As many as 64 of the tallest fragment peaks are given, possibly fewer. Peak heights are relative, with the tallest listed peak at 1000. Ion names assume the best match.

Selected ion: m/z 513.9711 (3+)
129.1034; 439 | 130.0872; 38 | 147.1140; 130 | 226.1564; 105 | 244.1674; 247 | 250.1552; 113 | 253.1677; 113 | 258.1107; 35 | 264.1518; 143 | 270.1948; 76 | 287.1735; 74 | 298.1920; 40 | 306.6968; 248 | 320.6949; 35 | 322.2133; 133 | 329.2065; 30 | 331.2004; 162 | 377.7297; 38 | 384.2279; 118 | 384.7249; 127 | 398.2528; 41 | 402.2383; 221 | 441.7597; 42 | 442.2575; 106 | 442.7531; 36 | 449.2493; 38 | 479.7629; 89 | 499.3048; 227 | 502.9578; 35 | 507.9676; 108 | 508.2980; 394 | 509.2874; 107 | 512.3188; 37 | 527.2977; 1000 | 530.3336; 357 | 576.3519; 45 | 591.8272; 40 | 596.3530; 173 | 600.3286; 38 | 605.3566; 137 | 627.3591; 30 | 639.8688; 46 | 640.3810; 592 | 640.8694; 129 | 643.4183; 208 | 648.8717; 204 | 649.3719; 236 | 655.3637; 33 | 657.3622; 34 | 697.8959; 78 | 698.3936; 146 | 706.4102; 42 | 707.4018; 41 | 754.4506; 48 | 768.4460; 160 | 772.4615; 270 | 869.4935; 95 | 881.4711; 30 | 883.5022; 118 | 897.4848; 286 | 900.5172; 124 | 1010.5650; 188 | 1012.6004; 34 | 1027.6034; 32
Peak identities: 147.1140: y_1 +K; 244.1674: y_2 +P; 331.2004: y_3 +S; 402.2383: y_4 +A; 530.3336: y_5 +K; 643.4183: y_6 +L; 322.2133: y_6^2+; 772.4615: y_7 +E; 900.5172: y_8 +Q; 270.1948: b_2 +IR; 398.2528: b_3 +Q; 527.2977: b_4 +E; 264.1518: b_4^2+; 640.3810: b_5 +I; 320.6949: b_5^2+; 768.4460: b_6 +Q; 384.7249: b_6^2+; 897.4848: b_7 +E; 449.2493: b_7^2+; 1010.5650: b_8 +L; 605.3566: b_10^2+ +KA; 648.8717: b_11^2+ +S; 129.1034: y_1-H2O; 130.0872: y_1-NH3; 226.1564: y_2-H2O; 384.2279: y_4-H2O; 512.3188: y_5-H2O; 754.4506: y_7-H2O; 377.7297: y_7-H2O^2+; 883.5022: y_8-NH3; 441.7597: y_8-H2O^2+; 253.1677: b_2-NH3; 509.2874: b_4-H2O; 596.3530: b_10-H2O^2+; 639.8688: b_11-H2O^2+; 499.3048: a_4; 869.4935: a_7; 507.9676: p-H2O^3+; 508.2980: p-NH3^3+; 258.1107: int QE; 287.1735: int KAS; 649.3719: b_11^2+ isotope
Proposed peptides: {"IRQEIQELKASPK": "very strong"}
Elemental formula: C67H118N20O21
Calculated mass: 1538.8780 Da
Mass error: +8.7 ppm
Explained intensity: 84%
Neutral mass: 1538.891 Da

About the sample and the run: The sample was taken from Homo sapiens. The peptides come from proteins digested with trypsin. These are HCD spectra.